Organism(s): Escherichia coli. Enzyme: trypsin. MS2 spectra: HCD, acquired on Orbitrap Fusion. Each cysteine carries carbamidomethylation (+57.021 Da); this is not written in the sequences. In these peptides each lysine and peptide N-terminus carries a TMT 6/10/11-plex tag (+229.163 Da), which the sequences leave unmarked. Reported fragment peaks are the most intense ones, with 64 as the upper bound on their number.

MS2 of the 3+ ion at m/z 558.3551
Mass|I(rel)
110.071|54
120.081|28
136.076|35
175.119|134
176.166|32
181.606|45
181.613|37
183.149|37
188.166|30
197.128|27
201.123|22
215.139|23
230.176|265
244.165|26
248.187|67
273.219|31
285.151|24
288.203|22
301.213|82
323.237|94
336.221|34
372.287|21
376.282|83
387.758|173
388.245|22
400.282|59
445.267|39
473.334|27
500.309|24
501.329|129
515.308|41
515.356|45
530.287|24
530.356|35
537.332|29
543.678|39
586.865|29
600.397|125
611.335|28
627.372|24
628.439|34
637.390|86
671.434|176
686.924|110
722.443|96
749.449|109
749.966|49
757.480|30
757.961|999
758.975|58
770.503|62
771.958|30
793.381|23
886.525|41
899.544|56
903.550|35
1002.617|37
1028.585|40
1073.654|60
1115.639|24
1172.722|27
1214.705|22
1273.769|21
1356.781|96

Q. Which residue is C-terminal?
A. Arginine (R).

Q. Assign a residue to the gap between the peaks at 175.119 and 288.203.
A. gap=113.084; residue=leucine or isoleucine (L/I); residue mass=113.084

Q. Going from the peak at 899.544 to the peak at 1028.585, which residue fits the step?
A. A difference of 129.041 is observed; it matches glutamate (E), residue mass 129.043.

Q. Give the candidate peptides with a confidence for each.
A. ATAALLT(fo)EKLR (prob. 0.90)

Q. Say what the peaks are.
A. 387.758 y4^2; 175.119 y1; 600.397 internal-EKL; 686.924 y10^2; 323.237 y3^2; 301.213 b1; 770.503 b6; 899.544 b7; 749.966 b10^2; 886.525 y5-NH3; 1028.585 b8; 903.550 y5; 628.439 y3-NH3; 757.480 y4-NH3; 500.309 y6-NH3^2; 288.203 y2